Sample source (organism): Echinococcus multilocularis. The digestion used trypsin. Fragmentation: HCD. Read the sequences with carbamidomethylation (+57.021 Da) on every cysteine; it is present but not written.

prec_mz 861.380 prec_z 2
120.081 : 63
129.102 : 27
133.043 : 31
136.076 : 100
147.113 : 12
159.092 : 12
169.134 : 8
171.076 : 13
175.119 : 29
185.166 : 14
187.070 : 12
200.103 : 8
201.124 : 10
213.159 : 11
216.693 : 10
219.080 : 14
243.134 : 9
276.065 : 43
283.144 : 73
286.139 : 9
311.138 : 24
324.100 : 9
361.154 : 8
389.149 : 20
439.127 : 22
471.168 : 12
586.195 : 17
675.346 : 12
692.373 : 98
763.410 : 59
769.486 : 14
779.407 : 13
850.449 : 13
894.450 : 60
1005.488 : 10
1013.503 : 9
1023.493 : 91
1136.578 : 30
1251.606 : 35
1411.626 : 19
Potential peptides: {"FYCDIEMAPYSGLR": 0.90}
Modifications: only the fixed ones; Calculated mass: 1720.7589 Da; Matched intensity: 80%; Source protein: Neurofascin/L1/NrCAM C-terminal domain-containing protein (EmuJ_001058700, A0A068YDM3); Protein's organism: Echinococcus multilocularis; Precursor neutral mass: 1720.745 Da; Residues whose order the peaks leave open: F1-Y2, P9-L13
Peak assignments: y1 175.119; y6 692.373; y7 763.410; y8 894.450; y9 1023.493; y10 1136.578; y11 1251.606; y12 1411.626; b2 311.138; b3 471.168; b4 586.195; y6-NH3 675.346; y9-H2O 1005.488; a2 283.144; int IE 243.134; int CD 276.065; int YC 324.100; int CDI 389.149; int YCD 439.127; immonium F 120.081; immonium C(cam) 133.043; immonium Y 136.076